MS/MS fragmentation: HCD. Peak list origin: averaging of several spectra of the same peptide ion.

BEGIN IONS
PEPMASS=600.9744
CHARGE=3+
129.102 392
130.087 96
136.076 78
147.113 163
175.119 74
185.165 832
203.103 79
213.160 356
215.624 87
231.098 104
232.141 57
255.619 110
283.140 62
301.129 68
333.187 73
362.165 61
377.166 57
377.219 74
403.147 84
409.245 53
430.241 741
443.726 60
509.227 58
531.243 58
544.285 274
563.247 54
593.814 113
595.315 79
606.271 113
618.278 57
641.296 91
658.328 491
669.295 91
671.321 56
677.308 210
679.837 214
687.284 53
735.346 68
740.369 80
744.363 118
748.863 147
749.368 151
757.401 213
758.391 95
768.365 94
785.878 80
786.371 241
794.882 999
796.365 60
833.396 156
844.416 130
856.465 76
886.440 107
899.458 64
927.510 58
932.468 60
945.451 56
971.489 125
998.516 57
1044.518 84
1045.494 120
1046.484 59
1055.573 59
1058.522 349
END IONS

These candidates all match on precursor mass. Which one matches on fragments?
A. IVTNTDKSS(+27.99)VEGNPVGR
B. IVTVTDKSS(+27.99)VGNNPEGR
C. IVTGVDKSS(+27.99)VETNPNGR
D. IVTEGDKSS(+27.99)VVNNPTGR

The answer is D, IVTEGDKSS(+27.99)VVNNPTGR. How many b and y ions does each candidate match? 7 for A, 6 for B, 10 for C and 19 for D.

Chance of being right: 0.90
Could also be: IVTEGDKS(+27.99)SVVNNPTGR [0.05]
Fragment assignments, taking the likeliest candidate: {"175.119": "y1", "185.165": "a2", "203.103": "int(TE-CO)", "213.160": "b2", "215.624": "y4^2", "231.098": "int(TE)", "232.141": "y2", "333.187": "y3", "403.147": "int(TEGD)", "430.241": "y4", "544.285": "y5", "593.814": "y11^2", "641.296": "y6-NH3", "658.328": "y6", "671.321": "y13-NH3^2", "679.837": "y13^2", "740.369": "y7-NH3", "744.363": "y14^2", "757.401": "y7", "785.878": "y15-H2O^2", "786.371": "y15-NH3^2", "794.882": "y15^2", "844.416": "y16^2", "856.465": "y8", "945.451": "b9", "971.489": "y9", "1044.518": "b10", "1058.522": "y10"}